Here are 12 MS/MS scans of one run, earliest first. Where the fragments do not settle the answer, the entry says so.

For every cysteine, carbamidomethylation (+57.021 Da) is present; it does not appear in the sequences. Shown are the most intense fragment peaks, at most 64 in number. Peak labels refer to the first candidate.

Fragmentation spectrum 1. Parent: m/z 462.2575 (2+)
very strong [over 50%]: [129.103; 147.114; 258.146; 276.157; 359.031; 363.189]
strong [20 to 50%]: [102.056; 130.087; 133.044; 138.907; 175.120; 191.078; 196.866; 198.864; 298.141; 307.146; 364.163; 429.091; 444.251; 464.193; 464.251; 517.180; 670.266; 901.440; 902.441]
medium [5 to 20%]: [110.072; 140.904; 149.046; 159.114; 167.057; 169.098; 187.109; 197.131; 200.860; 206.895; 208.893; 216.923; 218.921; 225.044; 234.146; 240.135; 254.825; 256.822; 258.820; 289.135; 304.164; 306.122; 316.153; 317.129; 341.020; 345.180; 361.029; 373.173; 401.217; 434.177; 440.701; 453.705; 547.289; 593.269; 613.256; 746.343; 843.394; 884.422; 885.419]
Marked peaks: -
Match: no confident match

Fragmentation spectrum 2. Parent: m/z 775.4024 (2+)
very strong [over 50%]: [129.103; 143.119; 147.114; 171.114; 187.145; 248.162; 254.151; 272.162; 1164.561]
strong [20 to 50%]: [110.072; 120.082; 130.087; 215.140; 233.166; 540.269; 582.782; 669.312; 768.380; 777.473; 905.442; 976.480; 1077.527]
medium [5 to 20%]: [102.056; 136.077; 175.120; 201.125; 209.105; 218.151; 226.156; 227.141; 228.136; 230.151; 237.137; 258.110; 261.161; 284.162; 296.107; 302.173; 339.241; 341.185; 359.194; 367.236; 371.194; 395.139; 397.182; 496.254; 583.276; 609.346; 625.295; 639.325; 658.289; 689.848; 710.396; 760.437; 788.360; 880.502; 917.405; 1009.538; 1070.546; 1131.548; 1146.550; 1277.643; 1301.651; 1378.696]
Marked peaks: -
Match: not identified
Some peaks fit a peptide that may have been co-isolated: GITISTAHVEYETK [z=2] - 147.114 -> y_1; 171.114 -> b_2; 248.162 -> y_2; 272.162 -> b_3; 540.269 -> y_4; 669.312 -> y_5; 768.380 -> y_6; 905.442 -> y_7; 1009.538 -> b_10; 1077.527 -> y_9; 1164.561 -> y_10; 1277.643 -> y_11

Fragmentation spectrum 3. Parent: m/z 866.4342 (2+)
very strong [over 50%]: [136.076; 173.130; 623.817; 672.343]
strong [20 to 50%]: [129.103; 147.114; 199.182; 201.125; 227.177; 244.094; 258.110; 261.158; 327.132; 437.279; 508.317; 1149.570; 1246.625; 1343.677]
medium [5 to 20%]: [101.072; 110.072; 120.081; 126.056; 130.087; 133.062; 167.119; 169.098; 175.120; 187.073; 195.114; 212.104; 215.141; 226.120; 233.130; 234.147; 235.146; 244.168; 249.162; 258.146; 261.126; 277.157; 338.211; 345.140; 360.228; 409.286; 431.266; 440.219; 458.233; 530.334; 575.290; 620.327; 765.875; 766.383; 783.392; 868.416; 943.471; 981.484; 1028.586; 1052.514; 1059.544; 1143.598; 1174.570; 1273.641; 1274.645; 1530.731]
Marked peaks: 147.114 -> y_1; 234.147 -> y_2; 620.327 -> y_5; 783.392 -> y_6; 1059.544 -> y_8; 1174.570 -> y_9; 1273.641 -> y_10; 1530.731 -> y_13; 765.875 -> y_13++; 201.125 -> b_2; 258.146 -> b_3; 458.233 -> b_5; 129.103 -> y_1-H2O; 130.087 -> y_1-NH3; 440.219 -> b_5-H2O; 173.130 -> a_2; 258.110 -> int(GEA); 136.076 -> imm. Y; 766.383 -> y_13++ isotope; 1274.645 -> y_10 isotope
Match: TVGEAVDYIYKEESK via the M+1 peak
Confidence: strong, 90%
Modifications: none; Chemical formula: C77H119N17O28; Cleavages seen: 9 of 14; Order not fixed by the main ion series: T1-V2, E4-A5, Y8-I9, K11-E13
Likely also present: LIYPPPASQFTTQNR [z=2] - 175.120 -> y_1; 227.177 -> b_2; 981.484 -> y_8; 1052.514 -> y_9; 1149.570 -> y_10; 1246.625 -> y_11; 1343.677 -> y_12

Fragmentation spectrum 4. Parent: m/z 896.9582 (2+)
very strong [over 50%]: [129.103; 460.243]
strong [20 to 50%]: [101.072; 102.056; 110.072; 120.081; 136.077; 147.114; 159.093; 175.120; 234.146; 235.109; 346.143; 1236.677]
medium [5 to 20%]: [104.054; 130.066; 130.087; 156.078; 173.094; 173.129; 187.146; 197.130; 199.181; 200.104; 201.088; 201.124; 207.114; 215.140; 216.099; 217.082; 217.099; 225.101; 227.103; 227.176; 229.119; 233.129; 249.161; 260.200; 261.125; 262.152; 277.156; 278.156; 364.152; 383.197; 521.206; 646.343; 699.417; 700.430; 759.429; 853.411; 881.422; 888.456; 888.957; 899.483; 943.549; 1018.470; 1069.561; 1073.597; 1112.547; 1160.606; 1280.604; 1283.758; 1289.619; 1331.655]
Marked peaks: 147.114 -> y_1; 234.146 -> y_2; 460.243 -> y_4; 646.343 -> y_6; 759.429 -> y_7; 943.549 -> y_9; 235.109 -> b_2; 364.152 -> b_3; 129.103 -> y_1-H2O; 130.087 -> y_1-NH3; 217.099 -> b_2-H2O; 346.143 -> b_3-H2O; 207.114 -> a_2; 102.056 -> imm. E; 120.081 -> imm. F
Match: FSEVDSNAAIISVPESK
Confidence: very strong, 98%
Modifications: none; Chemical formula: C78H125N19O29; Cleavages seen: 8 of 16; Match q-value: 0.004; Order not fixed by the main ion series: F1-S2, V4-A8, A9-I10, S12-V13, P14-E15

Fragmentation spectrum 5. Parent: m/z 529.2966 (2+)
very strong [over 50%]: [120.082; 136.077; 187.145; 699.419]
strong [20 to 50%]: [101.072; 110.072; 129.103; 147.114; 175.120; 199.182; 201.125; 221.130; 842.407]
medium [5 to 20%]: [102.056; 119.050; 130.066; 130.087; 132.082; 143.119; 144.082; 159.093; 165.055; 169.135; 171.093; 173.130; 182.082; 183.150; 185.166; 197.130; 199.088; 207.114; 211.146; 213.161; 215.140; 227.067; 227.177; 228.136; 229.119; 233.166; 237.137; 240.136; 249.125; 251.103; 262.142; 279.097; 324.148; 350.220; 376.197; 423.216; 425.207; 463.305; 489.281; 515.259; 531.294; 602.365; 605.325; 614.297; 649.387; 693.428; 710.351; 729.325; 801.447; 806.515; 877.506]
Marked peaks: -
Match: not identified

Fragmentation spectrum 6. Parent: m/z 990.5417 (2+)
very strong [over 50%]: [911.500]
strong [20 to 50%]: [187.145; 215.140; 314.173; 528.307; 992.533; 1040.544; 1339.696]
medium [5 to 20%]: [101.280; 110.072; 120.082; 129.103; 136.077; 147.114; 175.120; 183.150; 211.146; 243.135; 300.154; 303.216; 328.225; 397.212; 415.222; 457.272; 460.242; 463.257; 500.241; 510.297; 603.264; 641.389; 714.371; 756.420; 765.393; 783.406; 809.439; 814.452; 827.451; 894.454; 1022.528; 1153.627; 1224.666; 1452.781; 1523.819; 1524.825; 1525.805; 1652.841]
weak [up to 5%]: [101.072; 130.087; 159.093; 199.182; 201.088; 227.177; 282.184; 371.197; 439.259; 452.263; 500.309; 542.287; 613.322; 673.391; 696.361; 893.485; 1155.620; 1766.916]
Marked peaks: -
Match: no reliable match

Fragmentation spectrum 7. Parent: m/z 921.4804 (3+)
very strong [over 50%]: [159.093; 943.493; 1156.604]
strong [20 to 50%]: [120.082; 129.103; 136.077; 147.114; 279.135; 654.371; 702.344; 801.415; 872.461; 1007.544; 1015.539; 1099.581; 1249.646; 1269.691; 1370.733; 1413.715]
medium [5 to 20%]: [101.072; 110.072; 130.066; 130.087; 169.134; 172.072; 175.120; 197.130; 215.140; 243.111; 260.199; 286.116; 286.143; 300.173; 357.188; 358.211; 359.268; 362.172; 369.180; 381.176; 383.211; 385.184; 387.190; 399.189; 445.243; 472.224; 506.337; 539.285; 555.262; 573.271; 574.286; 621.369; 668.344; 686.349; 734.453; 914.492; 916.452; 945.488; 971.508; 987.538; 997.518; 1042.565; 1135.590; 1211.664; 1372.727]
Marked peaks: -
Match: unknown

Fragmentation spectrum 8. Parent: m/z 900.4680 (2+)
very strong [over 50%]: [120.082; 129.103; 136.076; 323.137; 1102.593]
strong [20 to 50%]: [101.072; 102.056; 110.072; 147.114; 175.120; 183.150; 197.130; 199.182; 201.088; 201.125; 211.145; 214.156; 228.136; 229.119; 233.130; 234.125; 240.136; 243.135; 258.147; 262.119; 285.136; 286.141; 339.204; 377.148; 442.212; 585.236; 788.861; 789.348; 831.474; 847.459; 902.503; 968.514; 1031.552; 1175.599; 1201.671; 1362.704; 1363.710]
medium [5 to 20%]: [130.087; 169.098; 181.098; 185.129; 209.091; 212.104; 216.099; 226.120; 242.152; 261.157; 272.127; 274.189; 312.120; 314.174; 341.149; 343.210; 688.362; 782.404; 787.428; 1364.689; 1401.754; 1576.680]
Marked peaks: 147.114 -> y_1; 782.404 -> y_8; 968.514 -> y_10; 242.152 -> b_2; 129.103 -> y_1-H2O; 130.087 -> y_1-NH3; 101.072 -> a_1; 214.156 -> a_2; 102.056 -> imm. E; 120.082 -> imm. F
Match: QIEFNTVSVSFGGLSSK
Confidence: very weak, 35%

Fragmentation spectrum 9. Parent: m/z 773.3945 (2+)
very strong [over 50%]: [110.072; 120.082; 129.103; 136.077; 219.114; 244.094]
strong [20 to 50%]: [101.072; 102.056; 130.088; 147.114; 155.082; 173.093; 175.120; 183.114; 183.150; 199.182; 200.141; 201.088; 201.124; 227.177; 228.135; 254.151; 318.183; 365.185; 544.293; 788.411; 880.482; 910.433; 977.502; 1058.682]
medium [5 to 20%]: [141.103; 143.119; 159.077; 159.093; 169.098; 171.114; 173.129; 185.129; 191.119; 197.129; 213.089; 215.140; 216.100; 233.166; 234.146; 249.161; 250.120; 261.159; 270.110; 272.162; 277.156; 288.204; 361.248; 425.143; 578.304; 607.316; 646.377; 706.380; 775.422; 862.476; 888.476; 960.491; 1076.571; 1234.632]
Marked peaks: -
Match: no peptide assigned

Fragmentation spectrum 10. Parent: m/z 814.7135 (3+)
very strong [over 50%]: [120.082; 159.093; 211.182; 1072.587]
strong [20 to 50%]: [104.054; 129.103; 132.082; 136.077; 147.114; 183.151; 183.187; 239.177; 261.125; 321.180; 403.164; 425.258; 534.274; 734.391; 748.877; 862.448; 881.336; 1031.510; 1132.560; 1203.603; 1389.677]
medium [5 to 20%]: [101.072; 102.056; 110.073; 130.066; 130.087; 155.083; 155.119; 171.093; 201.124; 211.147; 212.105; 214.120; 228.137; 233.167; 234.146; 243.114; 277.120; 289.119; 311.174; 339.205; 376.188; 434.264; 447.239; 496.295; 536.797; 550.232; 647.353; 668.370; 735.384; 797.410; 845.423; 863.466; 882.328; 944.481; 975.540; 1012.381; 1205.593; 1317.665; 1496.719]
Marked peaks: -
Match: no reliable match

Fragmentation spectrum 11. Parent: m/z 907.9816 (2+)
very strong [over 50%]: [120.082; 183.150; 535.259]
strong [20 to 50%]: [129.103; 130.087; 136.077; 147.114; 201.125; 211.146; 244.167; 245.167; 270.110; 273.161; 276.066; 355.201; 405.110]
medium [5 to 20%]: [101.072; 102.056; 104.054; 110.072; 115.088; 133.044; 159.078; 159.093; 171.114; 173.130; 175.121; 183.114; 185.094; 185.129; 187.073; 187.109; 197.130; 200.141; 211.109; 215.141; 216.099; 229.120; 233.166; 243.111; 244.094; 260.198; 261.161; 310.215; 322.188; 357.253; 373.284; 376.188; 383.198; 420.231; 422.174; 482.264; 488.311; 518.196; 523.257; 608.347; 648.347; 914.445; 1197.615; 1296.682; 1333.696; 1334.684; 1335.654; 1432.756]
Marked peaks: 147.114 -> y_1; 244.167 -> y_2; 357.253 -> y_3; 1333.696 -> y_11; 1432.756 -> y_12; 270.110 -> b_3; 383.198 -> b_4; 482.264 -> b_5; 129.103 -> y_1-H2O; 130.087 -> y_1-NH3; 355.201 -> a_4; 310.215 -> int(PIV); 101.072 -> imm. Q; 102.056 -> imm. E; 120.082 -> imm. F; 159.093 -> imm. W
Match: GDPIVSFDELQAWLPK
Confidence: weak, 60%

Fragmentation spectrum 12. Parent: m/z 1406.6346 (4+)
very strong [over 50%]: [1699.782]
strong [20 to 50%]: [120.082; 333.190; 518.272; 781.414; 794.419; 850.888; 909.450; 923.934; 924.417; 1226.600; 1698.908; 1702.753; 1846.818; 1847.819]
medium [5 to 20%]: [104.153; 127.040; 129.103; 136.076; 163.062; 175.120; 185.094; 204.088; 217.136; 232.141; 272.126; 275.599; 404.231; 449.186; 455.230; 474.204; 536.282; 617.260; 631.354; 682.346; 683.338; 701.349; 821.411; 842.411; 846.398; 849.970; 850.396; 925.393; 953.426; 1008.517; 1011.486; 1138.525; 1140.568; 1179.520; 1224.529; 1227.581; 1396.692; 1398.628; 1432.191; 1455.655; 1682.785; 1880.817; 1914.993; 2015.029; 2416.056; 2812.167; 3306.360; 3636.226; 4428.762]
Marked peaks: -
Match: unidentified

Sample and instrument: Organism of origin: Candida albicans. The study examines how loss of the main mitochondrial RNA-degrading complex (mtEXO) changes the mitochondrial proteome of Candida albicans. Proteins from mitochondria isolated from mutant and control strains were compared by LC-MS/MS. Conditions of this sample: material: isolated mitochondria; extract: FASP trypsin digest. Protein cleavage by trypsin. The peptide ions were fragmented by HCD; the mass spectrometer was LTQ Orbitrap Elite.